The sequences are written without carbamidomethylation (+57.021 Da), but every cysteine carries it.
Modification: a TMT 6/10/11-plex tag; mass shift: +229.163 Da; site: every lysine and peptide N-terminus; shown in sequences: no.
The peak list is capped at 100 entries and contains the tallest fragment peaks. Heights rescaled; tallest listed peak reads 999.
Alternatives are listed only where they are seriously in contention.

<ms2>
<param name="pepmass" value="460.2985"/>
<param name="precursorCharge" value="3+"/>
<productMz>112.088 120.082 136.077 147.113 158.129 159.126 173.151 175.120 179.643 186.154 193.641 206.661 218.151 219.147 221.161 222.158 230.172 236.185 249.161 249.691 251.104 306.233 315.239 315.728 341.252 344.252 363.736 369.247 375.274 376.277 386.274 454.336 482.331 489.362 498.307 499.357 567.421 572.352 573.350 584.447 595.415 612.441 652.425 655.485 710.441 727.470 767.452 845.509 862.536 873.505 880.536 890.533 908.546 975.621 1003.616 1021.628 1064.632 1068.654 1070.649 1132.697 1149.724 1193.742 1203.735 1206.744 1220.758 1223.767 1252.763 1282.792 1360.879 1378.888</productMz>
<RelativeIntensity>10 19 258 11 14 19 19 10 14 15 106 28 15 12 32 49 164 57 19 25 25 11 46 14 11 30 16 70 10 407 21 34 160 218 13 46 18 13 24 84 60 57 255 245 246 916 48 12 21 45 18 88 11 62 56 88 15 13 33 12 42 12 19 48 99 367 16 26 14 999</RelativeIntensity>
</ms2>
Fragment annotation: [(376.28, "y1"), (489.36, "y2"), (652.43, "y3"), (767.45, "y4"), (880.54, "y5"), (386.27, "b1"), (193.64, "b1²⁺"), (499.36, "b2"), (612.44, "b3"), (727.47, "b4"), (890.53, "b5"), (1003.62, "b6"), (482.33, "b2-NH3"), (595.42, "b3-NH3"), (710.44, "b4-NH3"), (873.51, "b5-NH3"), (584.45, "a3"), (862.54, "a5"), (975.62, "a6"), (1378.89, "precursor"), (112.09, "immonium R-NH3"), (136.08, "immonium Y"), (230.17, "whole tag")]
Best hit: RLLDYLK (confident, 99%)
PTMs: only the fixed ones
Elemental formula: C59[13C]8H113N13[15N]2O15
Precursor error: -0.9 ppm
Matched intensity: 71%
Measured neutral mass: 1377.874 Da
Residues whose order the peaks leave open: none

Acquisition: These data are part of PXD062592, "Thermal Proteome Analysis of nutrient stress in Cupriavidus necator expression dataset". The sample was prepared from Cupriavidus necator H16. The sample: strain: H16; material: cells. The digestion used trypsin. Measurements were performed with Q Exactive as the instrument. Fragment m/z values are singly charged equivalents where a charge could be assigned, and as recorded otherwise.